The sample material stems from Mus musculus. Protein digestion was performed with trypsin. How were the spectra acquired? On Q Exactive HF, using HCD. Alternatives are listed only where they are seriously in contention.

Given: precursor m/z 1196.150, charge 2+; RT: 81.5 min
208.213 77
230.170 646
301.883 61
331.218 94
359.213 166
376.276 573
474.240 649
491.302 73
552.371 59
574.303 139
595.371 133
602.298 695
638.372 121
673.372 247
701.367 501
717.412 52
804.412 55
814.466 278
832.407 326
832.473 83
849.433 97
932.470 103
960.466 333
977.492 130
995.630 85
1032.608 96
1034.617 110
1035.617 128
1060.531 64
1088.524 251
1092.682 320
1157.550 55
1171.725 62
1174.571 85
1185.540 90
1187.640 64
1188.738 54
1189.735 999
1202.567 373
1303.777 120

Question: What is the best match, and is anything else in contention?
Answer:
* (+229.16)-EDQVMQQNPPK(+229.16)FDK(+229.16) (confidence 0.99)

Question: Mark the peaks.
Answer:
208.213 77 ?
230.170 646 tag ion
301.883 61 ?
331.218 94 a1
359.213 166 b1
376.276 573 y1
474.240 649 b2
491.302 73 y2
552.371 59 int PPK(+229.16)
574.303 139 a3
595.371 133 ?
602.298 695 b3
638.372 121 y3
673.372 247 a4
701.367 501 b4
717.412 52 int PK(+229.16)FD
804.412 55 a5
814.466 278 int PPK(+229.16)FD
832.407 326 b5
832.473 83 ?
849.433 97 ?
932.470 103 a6
960.466 333 b6
977.492 130 ?
995.630 85 y4
1032.608 96 ?
1034.617 110 ?
1035.617 128 ?
1060.531 64 a7
1088.524 251 b7
1092.682 320 y5
1157.550 55 ?
1171.725 62 y6-18
1174.571 85 a8
1185.540 90 b8-17
1187.640 64 prec-17(2+)
1188.738 54 ?
1189.735 999 y6
1202.567 373 b8
1303.777 120 y7